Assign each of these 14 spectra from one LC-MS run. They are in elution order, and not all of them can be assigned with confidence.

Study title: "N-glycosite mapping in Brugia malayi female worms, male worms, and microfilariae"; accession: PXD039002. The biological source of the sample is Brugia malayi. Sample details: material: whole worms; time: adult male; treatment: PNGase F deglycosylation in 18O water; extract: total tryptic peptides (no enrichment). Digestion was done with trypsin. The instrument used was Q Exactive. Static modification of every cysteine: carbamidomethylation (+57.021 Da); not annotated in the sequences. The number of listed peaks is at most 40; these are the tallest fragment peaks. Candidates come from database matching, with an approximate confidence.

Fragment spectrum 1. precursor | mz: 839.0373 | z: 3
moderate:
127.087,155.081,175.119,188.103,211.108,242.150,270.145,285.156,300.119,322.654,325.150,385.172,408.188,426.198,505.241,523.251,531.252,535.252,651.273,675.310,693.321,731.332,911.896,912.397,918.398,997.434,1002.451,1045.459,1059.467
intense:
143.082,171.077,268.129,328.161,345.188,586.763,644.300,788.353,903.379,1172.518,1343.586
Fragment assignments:
175.12,y1
345.19,y3
531.25,y5
644.30,y6
322.65,y6++
731.33,y7
788.35,y8
903.38,y9
1002.45,y10
1059.47,y11
586.76,y12++
911.90,y19++
1045.46,y22++
426.20,b5
523.25,b6
693.32,b8
1172.52,b13
1343.59,b15
328.16,y3-NH3
408.19,b5-H2O
505.24,b6-H2O
675.31,b8-H2O
127.09,internal-GP-CO
143.08,internal-P(ox)G-CO
155.08,internal-GP
171.08,internal-P(ox)G
211.11,internal-PP(ox)
268.13,internal-GPP(ox)
270.15,internal-P(ox)GV
300.12,internal-P(ox)GE
325.15,internal-GPP(ox)G
385.17,internal-P(ox)GVD
535.25,internal-PP(ox)GPP(ox)G
912.40,y19++ isotope
Call: TGPP(ox)GPP(ox)GPP(ox)GPDGNP(ox)GVDGSP(ox)GEP(ox)GR [fair, 70%]

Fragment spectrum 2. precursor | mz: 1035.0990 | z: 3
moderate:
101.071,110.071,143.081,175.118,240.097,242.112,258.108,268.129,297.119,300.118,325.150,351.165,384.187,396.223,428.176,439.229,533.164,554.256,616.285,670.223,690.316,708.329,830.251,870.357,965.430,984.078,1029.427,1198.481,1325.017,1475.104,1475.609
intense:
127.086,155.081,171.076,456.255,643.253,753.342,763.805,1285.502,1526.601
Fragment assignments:
175.12,y1
456.26,y4
616.29,y5
753.34,y6
1285.50,y11
643.25,y11++
1526.60,y14
763.81,y14++
1198.48,y23++
1475.10,y29++
155.08,b2
268.13,b3
325.15,b4
708.33,b8
965.43,b11
439.23,y4-NH3
690.32,b8-H2O
127.09,a2
1029.43,parent-NH3+++
143.08,internal-P(ox)G-CO
171.08,internal-P(ox)G
240.10,internal-EQ-H2O
242.11,internal-QP(ox)
258.11,internal-EQ
300.12,internal-P(ox)GE
384.19,internal-PTGQ
428.18,internal-P(ox)GEQ
533.16,internal-P(ox)GSCD
554.26,internal-P(ox)GPTGQ
670.22,internal-P(ox)GSCDH
101.07,immonium Q
110.07,immonium H
1475.61,y29++ isotope
Call: GPP(ox)GPTGQP(ox)GSP(ox)GEQGQP(ox)GAP(ox)GSCDHCPP(ox)AR [speculative, 20%]; GPP(ox)GPTGQP(ox)GSP(ox)GEQGQP(ox)GAP(ox)GSCDHCP(ox)PAR [speculative, 20%]

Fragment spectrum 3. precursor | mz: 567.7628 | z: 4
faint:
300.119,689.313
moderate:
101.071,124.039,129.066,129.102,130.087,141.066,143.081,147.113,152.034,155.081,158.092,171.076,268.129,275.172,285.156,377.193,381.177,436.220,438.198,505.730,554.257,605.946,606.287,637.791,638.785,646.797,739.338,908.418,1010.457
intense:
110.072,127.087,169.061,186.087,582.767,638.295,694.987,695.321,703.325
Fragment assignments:
147.11,y1
275.17,y3
703.33,y7
1010.46,y10
505.73,y10++
554.26,y11++
582.77,y12++
646.80,y13++
739.34,y15++
908.42,y19++
605.95,y19+++
638.30,y20+++
694.99,y22+++
186.09,b2
129.10,y1-H2O
130.09,y1-NH3
637.79,y13-H2O++
169.06,b2-NH3
158.09,a2
127.09,internal-GP-CO
129.07,internal-AG
143.08,internal-P(ox)G-CO
155.08,internal-GP
171.08,internal-P(ox)G
268.13,internal-P(ox)GP
300.12,internal-P(ox)GE
381.18,internal-P(ox)GPP(ox)
436.22,internal-PP(ox)GPA
438.20,internal-P(ox)GPP(ox)G
101.07,immonium Q
110.07,immonium H
695.32,y22+++ isotope
Call: GQP(ox)GPP(ox)GPAGQQGPP(ox)GHP(ox)GEEGAK [speculative, 30%]

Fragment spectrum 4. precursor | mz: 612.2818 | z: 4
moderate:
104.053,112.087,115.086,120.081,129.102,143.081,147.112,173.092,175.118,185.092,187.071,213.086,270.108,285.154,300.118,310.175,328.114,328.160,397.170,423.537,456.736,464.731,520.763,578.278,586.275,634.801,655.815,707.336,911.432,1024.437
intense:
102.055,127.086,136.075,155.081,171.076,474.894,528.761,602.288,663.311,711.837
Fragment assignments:
175.12,y1
602.29,y6
464.73,y9++
528.76,y11++
586.28,y12++
634.80,y13++
423.54,y13+++
663.31,y14++
711.84,y15++
474.89,y15+++
155.08,b2
707.34,b8
1024.44,b11
328.16,y3-NH3
911.43,y9-NH3
127.09,a2
143.08,internal-P(ox)G-CO
171.08,internal-P(ox)G
185.09,internal-AP(ox)
187.07,internal-GE
213.09,internal-PD
270.11,internal-GPD
300.12,internal-P(ox)GE
397.17,internal-PP(ox)GE
102.06,immonium E
104.05,immonium M
112.09,immonium R-NH3
Call: GPVGPP(ox)GEMGEPGPDGAP(ox)GRP(ox)GSP(ox)GR [speculative, 35%]

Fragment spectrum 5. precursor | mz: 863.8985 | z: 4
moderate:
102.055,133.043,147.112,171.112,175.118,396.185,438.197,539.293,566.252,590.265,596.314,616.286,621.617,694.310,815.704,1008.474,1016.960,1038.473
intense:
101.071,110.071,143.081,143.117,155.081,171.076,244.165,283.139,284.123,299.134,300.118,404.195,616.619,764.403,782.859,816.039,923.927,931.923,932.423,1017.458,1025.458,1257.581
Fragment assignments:
147.11,y1
244.17,y2
404.20,y3
1257.58,y12
782.86,y15++
923.93,y18++
616.29,y18+++
1016.96,y20++
815.70,y24+++
171.11,b2
1008.47,b11
143.12,a2
283.14,internal-PGQ
284.12,internal-GEP
299.13,internal-P(ox)GQ
300.12,internal-P(ox)GE
396.19,internal-PP(ox)GQ
438.20,internal-P(ox)GPP(ox)G
566.25,internal-P(ox)GPP(ox)GQ
590.27,internal-PGQP(ox)GH
101.07,immonium Q
102.06,immonium E
110.07,immonium H
133.04,immonium C(cam)
616.62,y18+++ isotope
816.04,y24+++ isotope
1017.46,y20++ isotope
Call: GLP(ox)GPP(ox)GQQGSP(ox)GEIGEPGQP(ox)GHPGQSGEQGICPK [speculative, 30%]

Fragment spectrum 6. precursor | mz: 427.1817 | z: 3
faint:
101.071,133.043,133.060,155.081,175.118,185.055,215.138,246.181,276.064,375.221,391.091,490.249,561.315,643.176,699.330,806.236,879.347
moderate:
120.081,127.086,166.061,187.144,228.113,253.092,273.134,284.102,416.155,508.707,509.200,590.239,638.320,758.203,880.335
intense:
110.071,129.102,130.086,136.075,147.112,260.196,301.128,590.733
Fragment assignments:
147.11,y1
260.20,y2
375.22,y3
490.25,y4
880.34,y7
509.20,y8++
590.73,y9++
129.10,y1-H2O
130.09,y1-NH3
253.09,internal-HD
273.13,internal-YH-CO
276.06,internal-DC
301.13,internal-YH
391.09,internal-DCD
416.16,internal-YHD
110.07,immonium H
133.04,immonium C(cam)
136.08,immonium Y
Call: VYHDCDDN(deam)LK [firm, 99%]
Matched intensity: 70%

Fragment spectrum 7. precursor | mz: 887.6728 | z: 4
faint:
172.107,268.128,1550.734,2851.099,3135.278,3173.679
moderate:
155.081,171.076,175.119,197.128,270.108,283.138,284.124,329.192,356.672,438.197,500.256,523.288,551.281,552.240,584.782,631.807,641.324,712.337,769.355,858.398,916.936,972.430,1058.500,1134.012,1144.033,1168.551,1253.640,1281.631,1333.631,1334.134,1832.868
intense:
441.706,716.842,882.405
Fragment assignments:
175.12,y1
329.19,y3
500.26,y5
712.34,y7
356.67,y7++
769.36,y8
882.41,y9
441.71,y9++
631.81,y13++
716.84,y15++
858.40,y18++
1134.01,y24++
972.43,b10
1168.55,b12
584.78,b12++
1281.63,b13
641.32,b13++
1550.73,b16
1832.87,b19
916.94,b19++
1058.50,b22++
1333.63,b28++
1253.64,a13
155.08,internal-PG
171.08,internal-P(ox)G
197.13,internal-PV
268.13,internal-GP(ox)P
270.11,internal-PGD
283.14,internal-PGQ
284.12,internal-PGE
438.20,internal-P(ox)GP(ox)PG
551.28,internal-P(ox)GP(ox)PGL
552.24,internal-PGDPGQ
1334.13,b28++ isotope
Call: GEP(ox)GRP(ox)ASSTPVLPGDPGQPGEP(ox)GP(ox)PGLP(ox)GPDGNPGR [speculative, 35%]

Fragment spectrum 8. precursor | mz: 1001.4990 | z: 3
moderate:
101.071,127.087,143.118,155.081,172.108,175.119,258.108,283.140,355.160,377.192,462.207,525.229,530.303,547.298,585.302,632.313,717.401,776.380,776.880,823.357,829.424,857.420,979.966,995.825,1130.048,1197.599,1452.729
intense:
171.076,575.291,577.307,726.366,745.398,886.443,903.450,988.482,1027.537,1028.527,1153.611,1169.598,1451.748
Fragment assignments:
175.12,y1
530.30,y5
829.42,y8
886.44,y9
1169.60,y12
585.30,y12++
726.37,y15++
903.45,y19++
988.48,y21++
575.29,b6
632.31,b7
745.40,b8
1027.54,b11
1197.60,b13
776.38,b17++
979.97,y21-NH3++
143.12,a2
547.30,a6
717.40,a8
995.83,parent-NH3+++
127.09,internal-GP-CO
155.08,internal-GP
171.08,internal-P(ox)G
258.11,internal-P(ox)GS
283.14,internal-PGQ
355.16,internal-PP(ox)GS
462.21,internal-P(ox)GPHG
525.23,internal-P(ox)GPP(ox)GS
101.07,immonium Q
776.88,b17++ isotope
Call: GLP(ox)GPHGLPGQP(ox)GPP(ox)GSPGQP(ox)GLGGNQGLQGR [speculative, 20%]; GLP(ox)GPHGLPGQP(ox)GPP(ox)GSP(ox)GQPGLGGNQGLQGR [speculative, 15%]

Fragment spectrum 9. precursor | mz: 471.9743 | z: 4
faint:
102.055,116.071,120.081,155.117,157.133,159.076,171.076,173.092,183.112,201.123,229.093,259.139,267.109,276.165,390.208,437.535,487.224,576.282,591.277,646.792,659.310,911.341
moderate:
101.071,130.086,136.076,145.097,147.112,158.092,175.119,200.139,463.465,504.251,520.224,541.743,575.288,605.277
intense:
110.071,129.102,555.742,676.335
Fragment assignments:
175.12,y1
276.17,y2
390.21,y3
504.25,y4
575.29,y5
676.34,y6
200.14,b2
520.22,b10++
555.74,b11++
605.28,b12++
437.54,b13+++
158.09,y1-NH3
259.14,y2-NH3
487.22,y4-NH3
659.31,y6-NH3
183.11,b2-NH3
646.79,b13-H2O++
145.10,internal-TA-CO
159.08,internal-TG
173.09,internal-TA
201.12,internal-VT
229.09,internal-NN
267.11,internal-EH
102.06,immonium E
110.07,immonium H
Call: AKN(deam)GEEHTGNAVTANNTR [fair, 75%]; AKNGEEHTGN(deam)AVTANNTR [speculative, 10%]
Taxon: Brugia malayi

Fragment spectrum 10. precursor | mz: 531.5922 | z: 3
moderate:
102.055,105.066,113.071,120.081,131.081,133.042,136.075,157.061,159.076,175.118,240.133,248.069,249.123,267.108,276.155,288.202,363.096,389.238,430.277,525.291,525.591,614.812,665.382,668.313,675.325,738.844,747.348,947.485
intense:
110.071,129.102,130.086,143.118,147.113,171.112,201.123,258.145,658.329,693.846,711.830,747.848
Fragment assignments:
147.11,y1
276.16,y2
389.24,y3
665.38,y5
947.49,y7
668.31,y10++
711.83,y11++
747.35,y12++
171.11,b2
258.15,b3
129.10,y1-H2O
130.09,y1-NH3
240.13,b3-H2O
143.12,a2
525.59,parent-H2O+++
131.08,internal-AS-CO
159.08,internal-AS
248.07,internal-SC
363.10,internal-SCD
102.06,immonium E
110.07,immonium H
133.04,immonium C(cam)
136.08,immonium Y
747.85,y12++ isotope
Call: VASCDIEH(ox)YLLEK [fair, 70%]

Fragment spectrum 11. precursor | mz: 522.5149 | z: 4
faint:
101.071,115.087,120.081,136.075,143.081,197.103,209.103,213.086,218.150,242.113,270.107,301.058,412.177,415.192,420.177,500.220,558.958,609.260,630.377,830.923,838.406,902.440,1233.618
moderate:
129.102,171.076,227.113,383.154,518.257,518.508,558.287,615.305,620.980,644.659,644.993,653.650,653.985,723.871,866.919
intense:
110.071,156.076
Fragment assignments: nothing assigned
Call: unassigned

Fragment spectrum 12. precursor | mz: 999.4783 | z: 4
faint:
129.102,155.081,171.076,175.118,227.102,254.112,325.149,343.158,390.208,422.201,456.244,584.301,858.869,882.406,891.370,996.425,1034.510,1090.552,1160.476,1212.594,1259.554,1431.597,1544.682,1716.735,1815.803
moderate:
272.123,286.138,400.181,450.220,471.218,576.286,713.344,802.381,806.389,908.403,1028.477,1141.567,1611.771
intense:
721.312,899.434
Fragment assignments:
175.12,y1
390.21,y3
576.29,y4
802.38,y6
899.43,y7
450.22,y7++
1028.48,y8
1141.57,y9
1212.59,y10
1611.77,y14
806.39,y14++
1090.55,y20++
155.08,b2
325.15,b4
422.20,b5
721.31,b8
1160.48,b13
1259.55,b14
1431.60,b16
1544.68,b17
1716.74,b19
1815.80,b20
882.41,y7-NH3
171.08,internal-P(ox)G
227.10,internal-EP
272.12,internal-DGV
286.14,internal-DGI
343.16,internal-GIDG
400.18,internal-P(ox)GTQ
471.22,internal-P(ox)GTQA
584.30,internal-P(ox)GTQAI
Call: GPP(ox)GPP(ox)GEP(ox)GPDGVDGIDGVIGDIGLP(ox)GTQAIEPPEWSQR [fair, 70%]

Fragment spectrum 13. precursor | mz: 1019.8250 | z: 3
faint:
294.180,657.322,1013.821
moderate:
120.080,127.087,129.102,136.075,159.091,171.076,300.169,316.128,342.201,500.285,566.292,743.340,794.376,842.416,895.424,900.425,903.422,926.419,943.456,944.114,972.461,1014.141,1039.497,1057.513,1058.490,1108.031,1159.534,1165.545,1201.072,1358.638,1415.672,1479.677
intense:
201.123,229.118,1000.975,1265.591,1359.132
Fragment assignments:
294.18,y2
566.29,y5
794.38,y7
895.42,y8
1058.49,y9
1159.53,y10
229.12,b2
342.20,b3
657.32,b5
1057.51,b9
129.10,y1-H2O
926.42,b8-H2O
1039.50,b9-H2O
201.12,a2
300.17,internal-LW
316.13,internal-WE
120.08,immonium F
136.08,immonium Y
159.09,immonium W
Call: VELWEADTIGPDDKLN(deam)VTYTNNSGQFK via the M+2 peak [good, 90%]
Matched intensity: 50%

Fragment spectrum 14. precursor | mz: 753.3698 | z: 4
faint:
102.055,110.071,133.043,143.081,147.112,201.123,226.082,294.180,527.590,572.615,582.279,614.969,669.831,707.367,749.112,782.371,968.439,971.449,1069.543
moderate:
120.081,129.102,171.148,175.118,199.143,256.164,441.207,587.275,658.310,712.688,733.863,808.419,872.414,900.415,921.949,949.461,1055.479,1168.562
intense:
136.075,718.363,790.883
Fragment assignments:
147.11,y1
294.18,y2
707.37,y6
808.42,y7
968.44,y8
1055.48,y9
1168.56,y10
199.14,b2
669.83,b13++
733.86,b14++
790.88,b15++
527.59,b15+++
872.41,b16++
921.95,b17++
614.97,b17+++
129.10,y1-H2O
782.37,b15-NH3++
171.15,a2
749.11,parent-NH3++++
201.12,internal-LS
102.06,immonium E
110.07,immonium H
120.08,immonium F
133.04,immonium C(cam)
136.08,immonium Y
Call: VVATNKN(deam)GTHSVEQNYVLSCTANEVFK [fair, 70%]; VVATN(deam)KNGTHSVEQNYVLSCTANEVFK [speculative, 15%]
Taxon: Brugia malayi